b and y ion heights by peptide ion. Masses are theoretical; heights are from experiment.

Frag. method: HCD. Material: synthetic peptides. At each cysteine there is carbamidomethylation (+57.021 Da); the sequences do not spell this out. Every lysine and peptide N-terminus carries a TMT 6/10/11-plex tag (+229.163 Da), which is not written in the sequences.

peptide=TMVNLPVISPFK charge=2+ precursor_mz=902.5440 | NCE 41
```
* 331.2179  0.390 <b1>
* 376.2757  0.530 <y1>
* 462.2584  0.540 <b2>
* 523.3442  0.080 <y2>
* 561.3268  0.470 <b3>
* 620.3969  0.640 <y3>
* 675.3697  1.000 <b4>
* 707.4290  0.420 <y4>
* 788.4538  0.410 <b5>
* 820.5130  0.130 <y5>
* 885.5065  0.050 <b6>
* 919.5814  0.040 <y6>
* 984.5750  0.100 <b7>
* 1016.6342  0.200 <y7>
* 1097.6591  0.030 <b8>
* 1129.7183  0.020 <y8>
* 1184.6910  0.020 <b9>
* 1243.7612  0.020 <y9>
* 1428.8123  0.010 <b11>
```

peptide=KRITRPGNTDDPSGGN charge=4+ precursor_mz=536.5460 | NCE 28
```
* 133.0608  0.310 <y1>
* 190.0822  0.120 <y2>
* 247.1037  0.070 <y3>
* 431.1885  0.030 <y5>
* 533.3228  0.100 <b10+++>
* 571.6651  0.900 <b11+++>
* 604.0161  0.100 <b12+++>
* 633.0267  0.720 <b13+++>
* 652.0339  0.510 <b14+++>
* 671.0410  1.000 <b15+++>
* 856.9940  0.010 <b11++>
```

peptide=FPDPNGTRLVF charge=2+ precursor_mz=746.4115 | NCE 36
```
* 166.0863  0.030 <y1>
* 377.2386  0.290 <b1>
* 378.2387  0.050 <y3>
* 474.2914  0.010 <b2>
* 557.7958  0.040 <b8++>
* 558.2958  0.030 <y10++>
* 589.3184  0.580 <b3>
* 614.3378  0.010 <b9++>
* 663.8720  0.030 <b10++>
* 692.4090  0.030 <y6>
* 800.4140  0.040 <b5>
* 806.4519  0.020 <y7>
* 857.4355  0.020 <b6>
* 903.5047  1.000 <y8>
* 958.4832  0.010 <b7>
* 1115.5844  0.150 <y10>
```